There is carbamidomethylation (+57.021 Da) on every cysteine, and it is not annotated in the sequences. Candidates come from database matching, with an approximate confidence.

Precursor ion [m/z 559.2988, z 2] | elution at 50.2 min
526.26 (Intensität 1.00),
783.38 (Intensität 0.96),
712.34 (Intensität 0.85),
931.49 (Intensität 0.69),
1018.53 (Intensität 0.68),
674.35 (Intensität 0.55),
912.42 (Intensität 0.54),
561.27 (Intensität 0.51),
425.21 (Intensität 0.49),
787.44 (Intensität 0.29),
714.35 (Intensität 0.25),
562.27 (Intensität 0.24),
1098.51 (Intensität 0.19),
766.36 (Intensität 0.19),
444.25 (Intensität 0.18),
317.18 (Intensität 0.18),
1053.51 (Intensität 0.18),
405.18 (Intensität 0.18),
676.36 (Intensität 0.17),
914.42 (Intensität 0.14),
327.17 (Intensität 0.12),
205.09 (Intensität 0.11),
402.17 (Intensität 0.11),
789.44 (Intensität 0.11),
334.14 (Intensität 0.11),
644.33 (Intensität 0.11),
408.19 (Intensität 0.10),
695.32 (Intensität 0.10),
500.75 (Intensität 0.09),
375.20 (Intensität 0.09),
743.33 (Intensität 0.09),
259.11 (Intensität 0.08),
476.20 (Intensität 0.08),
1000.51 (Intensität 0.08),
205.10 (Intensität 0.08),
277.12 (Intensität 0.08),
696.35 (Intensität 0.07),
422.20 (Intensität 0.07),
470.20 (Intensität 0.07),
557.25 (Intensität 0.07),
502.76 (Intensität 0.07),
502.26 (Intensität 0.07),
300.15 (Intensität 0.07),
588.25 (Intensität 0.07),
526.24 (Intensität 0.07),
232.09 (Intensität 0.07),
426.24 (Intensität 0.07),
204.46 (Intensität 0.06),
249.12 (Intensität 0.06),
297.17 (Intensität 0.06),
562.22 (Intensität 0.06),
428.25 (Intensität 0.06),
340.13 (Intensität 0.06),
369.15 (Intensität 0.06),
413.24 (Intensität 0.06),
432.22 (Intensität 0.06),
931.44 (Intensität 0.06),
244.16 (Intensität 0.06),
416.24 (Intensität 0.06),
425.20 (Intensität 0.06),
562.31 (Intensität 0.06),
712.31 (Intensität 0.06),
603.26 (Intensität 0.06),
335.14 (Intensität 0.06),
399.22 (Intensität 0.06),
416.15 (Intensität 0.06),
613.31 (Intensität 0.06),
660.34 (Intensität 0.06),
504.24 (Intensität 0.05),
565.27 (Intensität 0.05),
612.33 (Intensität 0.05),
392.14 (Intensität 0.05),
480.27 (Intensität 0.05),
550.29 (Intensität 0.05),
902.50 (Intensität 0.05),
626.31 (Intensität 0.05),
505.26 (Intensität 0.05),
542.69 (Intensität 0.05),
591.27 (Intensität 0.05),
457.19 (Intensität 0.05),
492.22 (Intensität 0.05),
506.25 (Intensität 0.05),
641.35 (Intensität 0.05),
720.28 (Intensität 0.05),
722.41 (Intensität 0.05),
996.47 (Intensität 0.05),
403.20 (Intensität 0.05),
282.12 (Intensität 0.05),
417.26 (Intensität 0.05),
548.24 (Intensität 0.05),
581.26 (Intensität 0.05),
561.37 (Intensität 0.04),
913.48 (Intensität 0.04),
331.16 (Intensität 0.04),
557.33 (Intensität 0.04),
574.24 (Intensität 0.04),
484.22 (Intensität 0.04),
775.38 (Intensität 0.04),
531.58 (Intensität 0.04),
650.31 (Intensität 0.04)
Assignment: VSGSLIGEMPK
Estimated confidence: 0.99
PTMs: none
Monoisotopic mass: 1116.5849 Da
Precursor mass error: -1.7 ppm
Matched intensity: 27%
Backbone bonds with an ion: 8 of 10
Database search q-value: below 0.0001
Stretches of unproven order: G3-S4, P10-K11
Annotated peaks:
int(SGS)	232.09
y2	244.16
int(IGE)	300.15
b4	331.16
y3	375.20
b5-H2O	426.24
b5	444.25
y10-H2O 2+	500.75
y4	504.24
parent-H2O 2+	550.29
b6	557.33
y5	561.27
y6	674.35
y7	787.44
y9-H2O	913.48
y9	931.49
y10-H2O	1000.51
y10	1018.53
Likely co-fragmented peptide: GFEAWTSYR [z=2] - b4 405.18, y3 425.21, y4 526.26, y5 712.34, y6 783.38, y7 912.42

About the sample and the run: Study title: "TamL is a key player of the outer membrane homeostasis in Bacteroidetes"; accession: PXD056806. Organism of origin: Flavobacterium johnsoniae. Recorded for this sample: medium: CYE medium. Digestion of the proteins employed trypsin. MS/MS acquired on timsTOF Pro.